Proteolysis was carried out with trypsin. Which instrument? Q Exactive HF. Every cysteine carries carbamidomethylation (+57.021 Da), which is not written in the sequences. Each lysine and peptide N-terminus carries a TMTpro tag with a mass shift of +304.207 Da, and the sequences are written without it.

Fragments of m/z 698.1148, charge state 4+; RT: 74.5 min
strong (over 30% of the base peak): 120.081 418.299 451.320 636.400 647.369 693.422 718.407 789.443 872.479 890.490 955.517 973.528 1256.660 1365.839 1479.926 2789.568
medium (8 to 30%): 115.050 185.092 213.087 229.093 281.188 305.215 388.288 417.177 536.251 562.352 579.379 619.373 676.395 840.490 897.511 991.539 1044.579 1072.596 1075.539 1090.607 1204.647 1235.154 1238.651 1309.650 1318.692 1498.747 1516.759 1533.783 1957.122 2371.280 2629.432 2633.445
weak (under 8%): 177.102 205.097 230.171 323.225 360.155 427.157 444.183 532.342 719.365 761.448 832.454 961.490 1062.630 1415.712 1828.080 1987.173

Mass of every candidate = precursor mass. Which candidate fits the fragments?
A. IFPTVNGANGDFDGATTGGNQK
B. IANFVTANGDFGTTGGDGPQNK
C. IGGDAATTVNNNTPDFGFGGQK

Candidate C. Ion matches (b and y): 4 for A, 3 for B and 19 for C.

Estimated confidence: 0.99
Peak labels:
115.050: internal-GG
120.081: F immonium
177.102: internal-FG-CO
185.092: internal-PD-CO
205.097: internal-FG
213.087: internal-PD
229.093: internal-NN
305.215: whole tag
360.155: internal-PDF
417.177: internal-PDFG
418.299: b1
444.183: internal-NNNT
451.320: y1
532.342: b3
562.352: y2-NH3
579.379: y2
619.373: y3-NH3
636.400: y3
647.369: b4
676.395: y4-NH3
693.422: y4
718.407: b5
761.448: a6
789.443: b6
840.490: y5
872.479: b7-H2O
890.490: b7
897.511: y6
973.528: b8-H2O
991.539: b8
1044.579: y7
1072.596: b9-H2O
1090.607: b9
1204.647: b10
1238.651: y9-H2O
1256.660: y9
1318.692: b11
1415.712: b12-NH3
1516.759: b13-NH3
1533.783: b13